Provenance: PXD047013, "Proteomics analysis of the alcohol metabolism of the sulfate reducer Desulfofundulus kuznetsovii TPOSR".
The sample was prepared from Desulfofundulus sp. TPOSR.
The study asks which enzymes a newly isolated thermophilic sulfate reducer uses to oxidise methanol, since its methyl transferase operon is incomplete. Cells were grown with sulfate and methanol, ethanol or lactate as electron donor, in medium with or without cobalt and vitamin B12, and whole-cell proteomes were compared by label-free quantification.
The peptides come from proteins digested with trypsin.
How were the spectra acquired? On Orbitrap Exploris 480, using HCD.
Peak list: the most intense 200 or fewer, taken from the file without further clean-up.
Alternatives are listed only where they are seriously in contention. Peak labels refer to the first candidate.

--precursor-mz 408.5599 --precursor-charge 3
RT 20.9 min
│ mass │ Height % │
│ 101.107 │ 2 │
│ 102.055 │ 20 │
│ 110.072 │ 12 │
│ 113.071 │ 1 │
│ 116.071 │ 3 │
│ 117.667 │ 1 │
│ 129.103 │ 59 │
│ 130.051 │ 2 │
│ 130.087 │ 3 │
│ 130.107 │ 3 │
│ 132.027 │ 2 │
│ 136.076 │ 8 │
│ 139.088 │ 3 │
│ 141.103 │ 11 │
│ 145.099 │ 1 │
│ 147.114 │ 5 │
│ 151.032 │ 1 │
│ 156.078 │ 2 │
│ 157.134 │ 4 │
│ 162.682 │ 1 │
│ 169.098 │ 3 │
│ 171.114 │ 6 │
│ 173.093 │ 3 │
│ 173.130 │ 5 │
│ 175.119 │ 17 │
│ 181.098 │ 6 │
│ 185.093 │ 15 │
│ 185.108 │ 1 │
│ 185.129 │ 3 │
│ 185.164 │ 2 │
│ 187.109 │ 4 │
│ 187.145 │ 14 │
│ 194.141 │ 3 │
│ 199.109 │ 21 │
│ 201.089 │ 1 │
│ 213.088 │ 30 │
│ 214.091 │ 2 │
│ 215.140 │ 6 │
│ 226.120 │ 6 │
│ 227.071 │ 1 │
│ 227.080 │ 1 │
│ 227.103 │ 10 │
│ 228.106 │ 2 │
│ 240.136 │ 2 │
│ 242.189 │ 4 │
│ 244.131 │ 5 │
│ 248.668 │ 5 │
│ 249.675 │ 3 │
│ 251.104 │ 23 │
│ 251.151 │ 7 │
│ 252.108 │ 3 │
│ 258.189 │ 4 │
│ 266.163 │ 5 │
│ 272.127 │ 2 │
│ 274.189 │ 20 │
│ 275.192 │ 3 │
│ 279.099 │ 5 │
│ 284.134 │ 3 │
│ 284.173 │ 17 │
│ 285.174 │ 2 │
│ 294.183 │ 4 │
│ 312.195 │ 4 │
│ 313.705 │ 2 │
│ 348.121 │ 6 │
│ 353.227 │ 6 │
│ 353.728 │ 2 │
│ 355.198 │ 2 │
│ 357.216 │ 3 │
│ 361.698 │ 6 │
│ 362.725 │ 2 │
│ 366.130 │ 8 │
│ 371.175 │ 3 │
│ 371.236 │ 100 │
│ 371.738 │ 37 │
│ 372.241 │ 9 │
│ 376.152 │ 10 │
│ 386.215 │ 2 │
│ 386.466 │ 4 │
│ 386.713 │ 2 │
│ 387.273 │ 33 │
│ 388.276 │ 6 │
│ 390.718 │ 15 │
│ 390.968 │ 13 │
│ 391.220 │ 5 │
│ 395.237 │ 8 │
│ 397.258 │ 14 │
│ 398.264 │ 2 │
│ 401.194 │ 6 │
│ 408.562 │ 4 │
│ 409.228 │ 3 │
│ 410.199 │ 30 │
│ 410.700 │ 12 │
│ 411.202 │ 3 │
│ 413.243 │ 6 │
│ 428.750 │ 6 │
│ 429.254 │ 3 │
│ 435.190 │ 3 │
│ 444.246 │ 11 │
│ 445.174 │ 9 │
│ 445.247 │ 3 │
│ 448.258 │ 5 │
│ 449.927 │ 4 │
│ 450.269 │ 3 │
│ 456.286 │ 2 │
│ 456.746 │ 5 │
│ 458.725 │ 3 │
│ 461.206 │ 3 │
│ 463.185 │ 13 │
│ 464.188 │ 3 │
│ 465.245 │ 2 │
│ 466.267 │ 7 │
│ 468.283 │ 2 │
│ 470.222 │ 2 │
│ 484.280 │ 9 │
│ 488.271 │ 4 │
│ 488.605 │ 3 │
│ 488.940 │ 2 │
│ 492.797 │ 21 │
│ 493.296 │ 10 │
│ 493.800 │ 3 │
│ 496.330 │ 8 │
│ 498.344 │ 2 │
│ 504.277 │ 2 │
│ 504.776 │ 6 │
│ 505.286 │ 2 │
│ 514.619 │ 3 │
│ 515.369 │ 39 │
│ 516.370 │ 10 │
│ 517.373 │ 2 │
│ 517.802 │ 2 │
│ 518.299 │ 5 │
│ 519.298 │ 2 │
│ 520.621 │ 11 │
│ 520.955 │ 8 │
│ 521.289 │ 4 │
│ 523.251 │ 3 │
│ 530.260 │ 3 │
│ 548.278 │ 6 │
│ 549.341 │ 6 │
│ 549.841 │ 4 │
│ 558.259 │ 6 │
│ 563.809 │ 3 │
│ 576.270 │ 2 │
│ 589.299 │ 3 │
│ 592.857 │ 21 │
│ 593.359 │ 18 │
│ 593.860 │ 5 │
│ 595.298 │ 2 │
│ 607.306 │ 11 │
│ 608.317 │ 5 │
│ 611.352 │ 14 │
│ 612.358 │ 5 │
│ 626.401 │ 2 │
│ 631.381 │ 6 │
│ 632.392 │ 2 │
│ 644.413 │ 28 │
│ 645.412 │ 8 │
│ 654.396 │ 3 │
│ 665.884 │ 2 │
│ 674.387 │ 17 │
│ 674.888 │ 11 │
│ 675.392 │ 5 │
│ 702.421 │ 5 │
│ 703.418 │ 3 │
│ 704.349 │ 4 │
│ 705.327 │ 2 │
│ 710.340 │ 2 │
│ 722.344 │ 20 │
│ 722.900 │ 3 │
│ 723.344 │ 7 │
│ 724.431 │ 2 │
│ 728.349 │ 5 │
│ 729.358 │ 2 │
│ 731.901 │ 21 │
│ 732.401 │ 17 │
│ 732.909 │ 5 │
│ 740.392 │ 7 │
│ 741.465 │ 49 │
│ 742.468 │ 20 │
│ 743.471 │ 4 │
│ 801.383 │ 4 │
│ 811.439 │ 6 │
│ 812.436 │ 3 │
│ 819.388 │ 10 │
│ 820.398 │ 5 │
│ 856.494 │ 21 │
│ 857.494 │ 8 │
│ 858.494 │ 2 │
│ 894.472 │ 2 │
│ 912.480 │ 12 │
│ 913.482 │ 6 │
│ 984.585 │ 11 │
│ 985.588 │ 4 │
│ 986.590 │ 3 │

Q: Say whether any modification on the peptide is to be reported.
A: No reportable modification.

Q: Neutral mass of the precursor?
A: The value is 1222.658 Da, the product of (m/z − 1.00728) and 3.

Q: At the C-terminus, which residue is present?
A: Lysine [K].

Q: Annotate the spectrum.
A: y1 147.11; y2 284.17; y3 397.26; y4 496.33; y4 2+ 248.67; y5 611.35; y6 740.39; y7 811.44; y8 912.48; y8 2+ 456.75; y10 2+ 563.81; b2 199.11; b3 312.20; b4 413.24; b5 484.28; b7 728.35; y1-H2O 129.10; y1-NH3 130.09; y2-H2O 266.16; y6-H2O 2+ 361.70; y8-H2O 894.47; y9-H2O 2+ 504.28; y9-NH3 2+ 504.78; b2-H2O 181.10; b3-H2O 294.18; b4-H2O 395.24; b5-H2O 466.27; b7-H2O 710.34; a2 171.11; a5 456.29; parent 3+ 408.56; imm. K 101.11; imm. E 102.06; imm. H 110.07; y1-H2O iso1 130.11; y2 iso1 285.17; y3 iso1 398.26; y5 iso1 612.36; b7 iso1 729.36; y7 iso1 812.44; y8 iso1 913.48

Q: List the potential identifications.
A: PTLTAEDVLHK
Confidence: confident, 99%
Another precursor seems to contribute: APDYSIKDPEKLVR/4 at m/z 408.48, with b2 169.10; y1 175.12; y2 274.19; y3 387.27; y4 515.37; y5 644.41; y6 741.47; y7 856.49; y8 984.59